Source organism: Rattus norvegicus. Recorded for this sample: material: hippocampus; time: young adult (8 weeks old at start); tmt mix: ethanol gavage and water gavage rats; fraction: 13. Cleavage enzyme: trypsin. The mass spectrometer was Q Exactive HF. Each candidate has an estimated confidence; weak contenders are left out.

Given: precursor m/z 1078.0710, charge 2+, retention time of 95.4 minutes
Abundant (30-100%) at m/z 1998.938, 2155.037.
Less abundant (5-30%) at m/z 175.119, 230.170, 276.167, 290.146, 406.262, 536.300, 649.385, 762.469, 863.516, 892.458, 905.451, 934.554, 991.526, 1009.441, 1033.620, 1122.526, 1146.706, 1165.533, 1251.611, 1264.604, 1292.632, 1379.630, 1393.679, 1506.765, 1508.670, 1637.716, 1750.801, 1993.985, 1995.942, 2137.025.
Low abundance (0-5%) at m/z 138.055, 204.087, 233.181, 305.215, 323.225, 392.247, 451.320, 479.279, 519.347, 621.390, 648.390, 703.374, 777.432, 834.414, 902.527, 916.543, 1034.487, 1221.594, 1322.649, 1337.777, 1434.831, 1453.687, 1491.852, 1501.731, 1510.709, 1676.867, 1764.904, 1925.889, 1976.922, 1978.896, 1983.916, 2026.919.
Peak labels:
175.119 y1 +R
290.146 y2 +D
1009.441 y8
1122.526 y9 +L
1221.594 y10 +V
1292.632 y11 +A
1393.679 y12 +T
1506.765 y13 +L
1676.867 y15 +GI
392.247 b1 +(+304.21)-S
479.279 b2 +S
536.300 b3 +G
649.385 b4 +I
762.469 b5 +L
863.516 b6 +T
934.554 b7 +A
1033.620 b8 +V
1146.706 b9 +L
916.543 b7-H2O
621.390 a4
305.215 intact tag
Rank 1: (+304.21)-SSGILTAVLPC(+57.02)LAYDDR
Chance of being right: 99%
Other possibilities: none found
Elemental formula: C88[13C]7H156N22[15N]2O30S
Explained intensity: 31%
Backbone bonds with an ion: 11 of 16
Stretches of unproven order: P10-D15